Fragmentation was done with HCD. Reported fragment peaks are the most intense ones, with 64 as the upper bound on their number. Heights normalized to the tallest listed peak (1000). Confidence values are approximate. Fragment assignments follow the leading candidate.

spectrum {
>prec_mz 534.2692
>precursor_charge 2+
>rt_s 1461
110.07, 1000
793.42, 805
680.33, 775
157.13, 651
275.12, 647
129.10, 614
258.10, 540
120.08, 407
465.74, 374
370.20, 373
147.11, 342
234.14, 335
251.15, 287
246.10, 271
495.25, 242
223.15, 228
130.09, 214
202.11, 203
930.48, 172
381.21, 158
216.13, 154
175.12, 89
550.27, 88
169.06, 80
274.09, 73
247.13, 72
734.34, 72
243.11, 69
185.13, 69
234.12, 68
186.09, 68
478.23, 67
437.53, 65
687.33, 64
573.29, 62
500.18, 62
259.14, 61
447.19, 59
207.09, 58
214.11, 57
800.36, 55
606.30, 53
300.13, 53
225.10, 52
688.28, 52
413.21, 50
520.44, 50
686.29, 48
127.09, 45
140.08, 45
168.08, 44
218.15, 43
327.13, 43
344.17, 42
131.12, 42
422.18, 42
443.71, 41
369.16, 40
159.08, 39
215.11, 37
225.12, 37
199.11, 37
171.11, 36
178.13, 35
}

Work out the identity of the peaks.
* 147.11 = y1 +K
* 234.14 = y2 +S
* 381.21 = y3 +F
* 495.25 = y4 +N
* 680.33 = y6 +GQ
* 793.42 = y7 +L
* 930.48 = y8 +H
* 465.74 = y8^2+
* 275.12 = b2 +HH
* 573.29 = b5 +LGQ
* 687.33 = b6 +N
* 344.17 = b6^2+
* 129.10 = y1-H2O
* 130.09 = y1-NH3
* 216.13 = y2-H2O
* 478.23 = y4-NH3
* 370.20 = b3-H2O
* 247.13 = a2
* 171.11 = int LG
* 186.09 = int GQ
* 215.11 = int QN-CO
* 223.15 = int HL-CO
* 243.11 = int QN
* 251.15 = int HL
* 300.13 = int GQN
* 413.21 = int LGQN
* 110.07 = imm. H
* 120.08 = imm. F

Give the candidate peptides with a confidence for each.
HHLGQNFSK, probability 99%